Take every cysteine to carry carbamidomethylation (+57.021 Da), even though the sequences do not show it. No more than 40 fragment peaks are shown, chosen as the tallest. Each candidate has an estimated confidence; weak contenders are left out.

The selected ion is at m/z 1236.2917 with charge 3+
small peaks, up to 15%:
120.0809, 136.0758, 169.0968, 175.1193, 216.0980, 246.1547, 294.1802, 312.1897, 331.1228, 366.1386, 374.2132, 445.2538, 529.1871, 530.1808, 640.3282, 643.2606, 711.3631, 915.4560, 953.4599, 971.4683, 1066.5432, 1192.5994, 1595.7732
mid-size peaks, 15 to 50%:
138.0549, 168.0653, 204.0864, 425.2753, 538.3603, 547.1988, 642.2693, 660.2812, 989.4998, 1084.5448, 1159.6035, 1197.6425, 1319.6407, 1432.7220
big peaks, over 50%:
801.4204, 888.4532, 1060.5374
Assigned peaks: {"175.1193": "y1", "246.1547": "y2", "374.2132": "y3", "445.2538": "y4", "801.4204": "y8", "888.4532": "y9", "989.4998": "y10", "1060.5374": "y11", "1159.6035": "y12", "1319.6407": "y13", "1432.7220": "y14", "1595.7732": "y15", "331.1228": "b3", "547.1988": "b5", "660.2812": "b6", "971.4683": "b9", "1084.5448": "b10", "1197.6425": "b11", "529.1871": "b5-H2O", "530.1808": "b5-NH3", "642.2693": "b6-H2O", "643.2606": "b6-NH3", "953.4599": "b9-H2O", "1066.5432": "b10-H2O", "169.0968": "internal PA", "216.0980": "internal NT", "294.1802": "internal IPT-H2O", "312.1897": "internal IPT", "425.2753": "internal IPTL", "538.3603": "internal PTLLI", "120.0809": "immonium F", "136.0758": "immonium Y"}
Peptide: SENTDIPTLLIPAITAADAGFYLCVATSPTGTAQAR
Confidence: 99%
Modifications: only the fixed ones
Formula: C162H260N42O55S
Calculated mass: 3705.8560 Da
Explained intensity: 84%
From protein: Basement membrane-specific heparan sulfate proteoglycan core protein (Hspg2, E9PZ16)
Residues: 2001-2036
Order not fixed by the main ion series: S1-N3, T4-D5, P7-L9, P12-F21, P29-T32

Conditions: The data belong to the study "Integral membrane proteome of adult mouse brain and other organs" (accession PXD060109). The specimen is from Mus musculus. Digestion was done with trypsin.